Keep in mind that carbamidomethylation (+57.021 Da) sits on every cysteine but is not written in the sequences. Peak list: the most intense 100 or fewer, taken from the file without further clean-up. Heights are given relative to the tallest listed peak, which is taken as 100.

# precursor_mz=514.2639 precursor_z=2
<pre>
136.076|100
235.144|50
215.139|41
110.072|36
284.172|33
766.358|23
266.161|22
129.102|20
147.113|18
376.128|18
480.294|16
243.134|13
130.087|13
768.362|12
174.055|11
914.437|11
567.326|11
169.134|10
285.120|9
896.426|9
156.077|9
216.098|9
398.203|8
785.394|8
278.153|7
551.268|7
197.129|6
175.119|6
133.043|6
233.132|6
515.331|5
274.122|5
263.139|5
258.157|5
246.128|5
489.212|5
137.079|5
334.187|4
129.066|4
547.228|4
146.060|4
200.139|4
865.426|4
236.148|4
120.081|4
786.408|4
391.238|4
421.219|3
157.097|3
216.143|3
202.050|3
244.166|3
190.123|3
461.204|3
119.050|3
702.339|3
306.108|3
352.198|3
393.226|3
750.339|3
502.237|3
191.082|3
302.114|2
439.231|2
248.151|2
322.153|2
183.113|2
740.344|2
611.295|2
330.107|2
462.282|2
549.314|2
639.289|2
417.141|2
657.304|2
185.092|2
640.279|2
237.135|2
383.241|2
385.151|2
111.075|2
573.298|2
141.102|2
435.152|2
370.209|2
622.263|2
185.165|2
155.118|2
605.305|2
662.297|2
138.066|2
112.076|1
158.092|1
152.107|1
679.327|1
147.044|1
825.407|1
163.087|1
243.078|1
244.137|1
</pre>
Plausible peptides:
* LEW[Dioxidation]SPVHK - highly likely, 90%
Precursor error: -0.2 ppm
Matched intensity: 39%
Backbone bonds with an ion: 7 of 7
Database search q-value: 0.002
Precursor neutral mass: 1026.513 Da
Labelled peaks:
110.072 H immonium
111.075 H immonium isotope
129.102 y1-H2O
130.087 y1-NH3
147.113 y1
215.139 a2
216.143 a2 isotope
243.134 b2
244.137 b2 isotope
266.161 y2-H2O
284.172 y2
334.187 int(PVH)
383.241 y3
417.141 int(EW[Dioxidation]S-H2O)
421.219 int(SPVH)
435.152 int(EW[Dioxidation]S)
461.204 b3
462.282 y4-H2O
480.294 y4
549.314 y5-H2O
567.326 y5
768.362 y6-NH3
785.394 y6
896.426 y7-H2O
914.437 y7

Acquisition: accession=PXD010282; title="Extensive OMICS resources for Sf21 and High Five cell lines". The study covers Spodoptera frugiperda and Trichoplusia ni. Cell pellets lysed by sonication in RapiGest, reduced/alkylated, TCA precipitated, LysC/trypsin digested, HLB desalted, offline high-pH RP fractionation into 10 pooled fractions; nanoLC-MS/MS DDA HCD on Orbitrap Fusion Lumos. Experimental condition: strain: Sf21; material: cells; extract: tryptic peptides, high pH reversed-phase prefractionated; method: MaxQuant Andromeda peak list, HCD FTMS. Proteins were proteolysed with trypsin. Note that fragments of known charge are reported as if singly charged.